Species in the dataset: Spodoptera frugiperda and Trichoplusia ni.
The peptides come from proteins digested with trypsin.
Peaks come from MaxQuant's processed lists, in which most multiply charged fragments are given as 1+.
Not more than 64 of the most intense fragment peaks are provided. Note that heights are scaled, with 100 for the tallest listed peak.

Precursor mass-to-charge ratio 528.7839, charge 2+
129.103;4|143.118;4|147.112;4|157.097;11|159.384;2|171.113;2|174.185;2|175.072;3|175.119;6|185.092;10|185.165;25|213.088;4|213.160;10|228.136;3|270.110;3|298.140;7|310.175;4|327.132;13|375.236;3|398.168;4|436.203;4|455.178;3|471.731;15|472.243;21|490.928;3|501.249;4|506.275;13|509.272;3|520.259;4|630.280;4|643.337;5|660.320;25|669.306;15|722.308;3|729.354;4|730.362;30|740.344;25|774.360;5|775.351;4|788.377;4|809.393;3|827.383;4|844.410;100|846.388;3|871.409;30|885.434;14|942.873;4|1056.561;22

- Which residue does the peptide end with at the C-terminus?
  Arginine, symbol R.

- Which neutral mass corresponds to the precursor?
  Multiplying (m/z − 1.00728) by 2 gives a neutral mass of 1055.553 Da.

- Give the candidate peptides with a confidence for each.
  LVNSHMISR
ID confidence: 99%

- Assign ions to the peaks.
  y1 (175.12), a2 (185.17), b2 (213.16), b3-NH3 (310.18), y3 (375.24), y8++ (472.24), y4 (506.28), y5 (643.34), y6 (730.36), y7-NH3 (827.38), y7 (844.41), p (1056.56)

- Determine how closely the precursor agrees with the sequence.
  Expected m/z 528.7846; deviation -1.3 ppm.

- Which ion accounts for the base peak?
  The peak at m/z 844.410 is assigned to y7, which represents the last 7 residues (NSHMISR), charge 1+.

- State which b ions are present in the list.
  b2.